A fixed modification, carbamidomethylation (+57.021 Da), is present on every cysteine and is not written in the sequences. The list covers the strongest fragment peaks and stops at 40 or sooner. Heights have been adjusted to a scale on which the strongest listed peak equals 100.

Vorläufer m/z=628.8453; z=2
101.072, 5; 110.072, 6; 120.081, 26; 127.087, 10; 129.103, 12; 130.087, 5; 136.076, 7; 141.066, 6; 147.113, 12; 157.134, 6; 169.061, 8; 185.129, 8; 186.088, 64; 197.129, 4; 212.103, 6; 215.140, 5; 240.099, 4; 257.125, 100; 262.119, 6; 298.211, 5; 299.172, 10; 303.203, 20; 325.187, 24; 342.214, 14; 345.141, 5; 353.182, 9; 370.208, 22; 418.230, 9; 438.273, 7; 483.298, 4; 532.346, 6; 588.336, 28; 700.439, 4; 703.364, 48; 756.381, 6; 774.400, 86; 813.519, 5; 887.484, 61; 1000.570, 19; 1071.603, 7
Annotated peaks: [(147.113, "y1"), (303.203, "y3"), (418.230, "y4"), (588.336, "y6"), (703.364, "y7"), (774.400, "y8"), (887.484, "y9"), (1000.570, "y10"), (1071.603, "y11"), (186.088, "b2"), (257.125, "b3"), (370.208, "b4"), (483.298, "b5"), (129.103, "y1-18"), (130.087, "y1-17"), (169.061, "b2-17"), (240.099, "b3-17"), (353.182, "b4-17"), (342.214, "a4"), (157.134, "int(AL-28)"), (185.129, "int(AL)"), (298.211, "int(ALL)"), (299.172, "int(NAL)")]
Interpretation: ANALLAN(deam)GLDGVK
Est. probability: 99%
Chemical formula: C54H93N15O19
Calculated monoisotopic mass: 1255.6772 Da
Precursor mass error: -0.9 ppm
Share of listed intensity explained: 80%
Taxon: Enterobacter cloacae
Observed mass: 1255.676 Da

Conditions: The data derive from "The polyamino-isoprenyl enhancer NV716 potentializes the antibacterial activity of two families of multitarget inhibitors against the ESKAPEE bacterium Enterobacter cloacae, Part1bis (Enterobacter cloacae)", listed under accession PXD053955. organism=Enterobacter cloacae. enzyme=trypsin. Acquired on Q Exactive Plus. Charge deconvolution was applied to those fragments whose charge was readable.